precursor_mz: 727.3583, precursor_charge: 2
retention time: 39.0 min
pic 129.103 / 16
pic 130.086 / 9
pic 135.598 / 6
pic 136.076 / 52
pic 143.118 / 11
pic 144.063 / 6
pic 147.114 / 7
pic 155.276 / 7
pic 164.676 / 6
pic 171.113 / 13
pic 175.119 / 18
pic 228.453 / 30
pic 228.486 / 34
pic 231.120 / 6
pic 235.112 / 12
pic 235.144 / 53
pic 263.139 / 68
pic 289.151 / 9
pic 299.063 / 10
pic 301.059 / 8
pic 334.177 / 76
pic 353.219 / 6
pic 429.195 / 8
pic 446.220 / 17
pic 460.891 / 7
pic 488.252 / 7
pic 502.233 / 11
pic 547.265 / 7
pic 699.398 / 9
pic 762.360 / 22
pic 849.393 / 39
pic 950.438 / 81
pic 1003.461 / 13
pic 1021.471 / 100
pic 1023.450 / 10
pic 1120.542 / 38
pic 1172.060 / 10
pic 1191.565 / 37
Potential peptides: {"VYAVATSTNTPCAR": 0.99}
PTMs: none; Formula: C61H100N18O21S; Theoretical neutral mass: 1452.7031 Da; Intensity explained: 71%; Cleavages seen: 9 of 13; Precursor neutral mass: 1452.702 Da
Ion assignments:
ion	m/z
y1 +R	175.119
y4 +PCA	446.220
y5 +T	547.265
y7 +TN	762.360
y8 +S	849.393
y9 +T	950.438
y10 +A	1021.471
y11 +V	1120.542
b2 +VY	263.139
b3 +A	334.177
y4-NH3	429.195
y10-H2O	1003.461
y10-H2O++	502.233
a2	235.144
internal AV-CO	143.118
internal AV	171.113
imm(Y)	136.076

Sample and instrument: In terms of species, the sample is from Homo sapiens. Pull-down of endogenously NeonGreen-tagged DNA polymerase theta (Polθ) from nuclear extracts of HEK-293T knock-in cells to identify its binding partners, compared with the same beads incubated in extracts of untagged parental HEK cells. The study addresses how Polθ repairs DNA double-strand breaks in mitosis and interacts with homologous recombination proteins; three independent experiments were analysed. Sample conditions: strain: HEK-293T; material: nuclear extract; extract: mNeonGreen-Trap immunoprecipitation. Digestion protease: trypsin. Acquisition details: instrument Orbitrap Exploris 480, fragmentation HCD.